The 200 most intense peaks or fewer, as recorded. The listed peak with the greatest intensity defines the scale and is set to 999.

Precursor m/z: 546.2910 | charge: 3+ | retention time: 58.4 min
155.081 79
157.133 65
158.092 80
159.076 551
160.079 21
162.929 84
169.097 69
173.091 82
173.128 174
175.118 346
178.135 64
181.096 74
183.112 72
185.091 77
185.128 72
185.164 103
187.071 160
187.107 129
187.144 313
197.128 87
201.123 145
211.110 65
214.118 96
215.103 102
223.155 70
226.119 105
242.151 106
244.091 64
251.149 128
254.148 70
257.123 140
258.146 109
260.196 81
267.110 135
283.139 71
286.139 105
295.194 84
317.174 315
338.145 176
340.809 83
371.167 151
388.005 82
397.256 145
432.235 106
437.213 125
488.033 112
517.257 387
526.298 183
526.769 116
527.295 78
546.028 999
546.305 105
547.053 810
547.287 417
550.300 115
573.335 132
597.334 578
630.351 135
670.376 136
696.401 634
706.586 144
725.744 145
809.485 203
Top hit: SAVDAAGGAQIVAEHIK
Certainty: 99%
Mods: none
Elemental formula: C70H117N21O24
Precursor mass error: -4.2 ppm
Share of listed intensity explained: 28%
Observed mass: 1635.851 Da
Order not shown by the fragments: S1-A2, D4-Q10, I16-K17
Ions assigned:
b2: 159.08
b2 isotope: 160.08
int GAQ: 257.12
b3: 258.15
y2: 260.20
int AVD: 286.14
int AEH: 338.15
y3: 397.26
int VAEH: 437.21
y4: 526.30
y5: 597.33
y6: 696.40
y7: 809.49

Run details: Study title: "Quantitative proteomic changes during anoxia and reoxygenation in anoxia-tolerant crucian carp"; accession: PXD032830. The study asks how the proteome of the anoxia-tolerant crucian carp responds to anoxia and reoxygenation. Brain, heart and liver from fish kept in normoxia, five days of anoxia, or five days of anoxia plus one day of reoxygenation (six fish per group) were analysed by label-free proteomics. Recorded for this sample: organism: Carassius carassius. Protease used: trypsin. Note that the instrument was Q Exactive.